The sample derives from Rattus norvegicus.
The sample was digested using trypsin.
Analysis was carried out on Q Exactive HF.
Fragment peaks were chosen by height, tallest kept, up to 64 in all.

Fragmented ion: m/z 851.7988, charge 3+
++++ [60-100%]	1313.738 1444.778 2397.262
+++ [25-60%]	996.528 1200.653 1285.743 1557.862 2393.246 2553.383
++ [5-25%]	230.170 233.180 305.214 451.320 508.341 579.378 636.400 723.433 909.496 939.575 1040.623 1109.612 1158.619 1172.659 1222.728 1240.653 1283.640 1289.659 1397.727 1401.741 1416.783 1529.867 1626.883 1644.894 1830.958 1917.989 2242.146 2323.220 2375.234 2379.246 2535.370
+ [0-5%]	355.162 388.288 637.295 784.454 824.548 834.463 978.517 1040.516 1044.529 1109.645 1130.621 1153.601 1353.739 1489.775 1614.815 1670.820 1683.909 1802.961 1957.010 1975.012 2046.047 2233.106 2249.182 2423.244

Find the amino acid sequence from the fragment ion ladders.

Neutral mass 2552.375 Da (precursor m/z 851.7988, 3+).

y series, read from the C-terminus, beginning at water plus a proton (19.018):
y1 451.320: +432.302 = K(+304.21)
y2 508.341: +57.021 = G
y3 579.378: +71.037 = A
y4 636.400: +57.022 = G
y5 723.433: +87.033 = S
y(n) 909.496: +186.063 = a gap that fits W, or A + D, or E + G (order open)
y(n) 996.528: +87.032 = S
y(n) 1109.612: +113.084 = L/I
y(n) 1240.653: +131.041 = M
y(n) 1353.739: +113.086 = L/I
y(n) 1614.815: +261.076 = a gap that fits C(+57.02) + T, or M(+15.99) + N (order open)
How far from the last y ion to MH+? 938.57 = a gap, not read here

Starting from a proton (1.007), the b series reads from the N-terminus:
b2 824.548: +823.541 = a gap that fits K(+304.21) + S, after taking off the terminal +304.21 (order open)
b3 939.575: +115.027 = D
b4 1040.623: +101.048 = T
b5 1200.653: +160.030 = C(+57.02)
b6 1313.738: +113.085 = L/I
b7 1444.778: +131.040 = M
b8 1557.862: +113.084 = L/I
b9 1644.894: +87.032 = S
b(n) 1830.958: +186.064 = a gap that fits W, or A + D, or E + G (order open)
b(n) 1917.989: +87.031 = S
b(n) 1975.012: +57.023 = G
b(n) 2046.047: +71.035 = A
(MH+ - H2O) less the final b ion: 489.32 = a gap that fits G + K(+304.21) (order open)

Partial sequence: [823.541 Da]DTC(cam)LMLS[186.064 Da]SGAGK(tmtpro). Read L as L or I.

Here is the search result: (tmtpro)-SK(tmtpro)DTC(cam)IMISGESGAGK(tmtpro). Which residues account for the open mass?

(tmtpro)-SK(tmtpro) accounts for the 823.541 gap (calc. 823.541).
GE accounts for the 186.064 gap (calc. 186.064).
Calculated mass 2552.376 Da; observed 2552.375 Da.

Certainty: 99%
Assigned peaks: 305.21 [cleaved tag] | 451.32 [y1] | 508.34 [y2] | 579.38 [y3] | 636.40 [y4] | 723.43 [y5] | 824.55 [b2] | 834.46 [y6-H2O] | 909.50 [y7] | 939.58 [b3] | 978.52 [y8-H2O] | 996.53 [y8] | 1040.62 [b4] | 1109.61 [y9] | 1172.66 [a5] | 1200.65 [b5] | 1240.65 [y10] | 1285.74 [a6] | 1313.74 [b6] | 1353.74 [y11] | 1416.78 [a7] | 1444.78 [b7] | 1529.87 [a8] | 1557.86 [b8] | 1614.82 [y13] | 1626.88 [b9-H2O] | 1644.89 [b9] | 1683.91 [b10-H2O] | 1802.96 [a11] | 1830.96 [b11] | 1917.99 [b12] | 1957.01 [b13-H2O] | 1975.01 [b13] | 2046.05 [b14] | 2553.38 [precursor]